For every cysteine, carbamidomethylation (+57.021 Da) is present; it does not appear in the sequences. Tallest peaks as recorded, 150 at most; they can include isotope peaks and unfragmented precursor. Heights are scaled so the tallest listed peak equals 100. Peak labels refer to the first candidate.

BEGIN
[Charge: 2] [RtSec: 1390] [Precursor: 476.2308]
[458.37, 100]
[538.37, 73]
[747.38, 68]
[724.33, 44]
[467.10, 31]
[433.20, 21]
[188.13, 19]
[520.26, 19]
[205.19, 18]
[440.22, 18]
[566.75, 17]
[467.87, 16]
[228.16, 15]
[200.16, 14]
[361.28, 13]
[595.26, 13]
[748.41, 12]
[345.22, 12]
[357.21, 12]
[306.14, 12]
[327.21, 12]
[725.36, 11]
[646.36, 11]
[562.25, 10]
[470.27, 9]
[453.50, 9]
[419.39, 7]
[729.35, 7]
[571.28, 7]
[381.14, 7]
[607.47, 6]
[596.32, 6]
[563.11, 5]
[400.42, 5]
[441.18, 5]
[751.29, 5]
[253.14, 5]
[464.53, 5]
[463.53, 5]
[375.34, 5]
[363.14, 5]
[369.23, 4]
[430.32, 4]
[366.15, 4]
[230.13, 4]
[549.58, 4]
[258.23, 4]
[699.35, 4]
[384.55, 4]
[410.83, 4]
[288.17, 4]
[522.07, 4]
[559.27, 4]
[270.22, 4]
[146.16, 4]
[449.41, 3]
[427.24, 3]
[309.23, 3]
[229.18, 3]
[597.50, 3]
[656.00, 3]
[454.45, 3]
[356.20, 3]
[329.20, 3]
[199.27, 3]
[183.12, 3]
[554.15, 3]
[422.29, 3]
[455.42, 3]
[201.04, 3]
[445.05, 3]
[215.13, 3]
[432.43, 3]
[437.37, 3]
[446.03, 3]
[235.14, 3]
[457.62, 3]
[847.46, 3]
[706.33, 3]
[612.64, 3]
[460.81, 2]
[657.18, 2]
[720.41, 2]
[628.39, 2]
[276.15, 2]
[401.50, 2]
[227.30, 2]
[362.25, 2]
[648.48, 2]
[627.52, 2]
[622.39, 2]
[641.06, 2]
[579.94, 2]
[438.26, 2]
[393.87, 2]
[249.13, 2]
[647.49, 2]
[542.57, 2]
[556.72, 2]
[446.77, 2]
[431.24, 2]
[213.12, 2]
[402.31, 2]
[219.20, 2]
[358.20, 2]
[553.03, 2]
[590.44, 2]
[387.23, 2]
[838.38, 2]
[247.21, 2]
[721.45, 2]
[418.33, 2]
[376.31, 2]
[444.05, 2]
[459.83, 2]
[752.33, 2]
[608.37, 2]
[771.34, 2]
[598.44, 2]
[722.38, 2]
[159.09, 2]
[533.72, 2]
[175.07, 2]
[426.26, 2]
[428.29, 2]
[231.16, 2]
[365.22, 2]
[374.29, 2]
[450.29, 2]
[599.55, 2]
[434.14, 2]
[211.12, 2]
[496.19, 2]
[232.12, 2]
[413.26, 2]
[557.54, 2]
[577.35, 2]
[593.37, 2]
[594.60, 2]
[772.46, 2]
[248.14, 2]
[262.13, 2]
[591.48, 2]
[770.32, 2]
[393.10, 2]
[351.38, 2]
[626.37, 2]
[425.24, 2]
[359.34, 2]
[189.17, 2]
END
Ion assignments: 205.19 y(1) +W, 306.14 y(2) +T, 595.26 y(5) +DSS, 357.21 b(3) +LSR, 559.27 b(5) +DS, 646.36 b(6) +S, 747.38 b(7) +T, 288.17 y(2)-H2O, 183.12 b(2)-H2O, 628.39 b(6)-H2O, 729.35 b(7)-H2O, 329.20 a(3), 467.10 parent-H2O++, 358.20 b(3) 13C, 596.32 y(5) 13C, 647.49 b(6) 13C, 748.41 b(7) 13C
Likeliest peptide: LSRDSSTW
Confidence in the match: confident
Molecular formula: C40H62N12O15
Calculated monoisotopic mass: 950.4458 Da
Intensity explained: 22%
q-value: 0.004
Source protein: Complement C4-A (C4A, P0C0L4)
Location: 1070-1077
Neutral mass: 950.447 Da

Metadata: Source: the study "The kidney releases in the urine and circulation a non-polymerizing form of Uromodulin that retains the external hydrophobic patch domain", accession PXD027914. The sample originates from Homo sapiens. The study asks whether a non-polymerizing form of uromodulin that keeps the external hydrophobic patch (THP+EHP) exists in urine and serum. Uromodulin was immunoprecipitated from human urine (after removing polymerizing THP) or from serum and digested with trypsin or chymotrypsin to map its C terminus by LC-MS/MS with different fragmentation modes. Sample conditions: method: Orbitrap Fusion Lumos, chymotrypsin digest, CID. Peptides were produced with chymotrypsin as the protease. The spectra were recorded with CID fragmentation. MS2 resolution: low (0.5 m/z tolerance).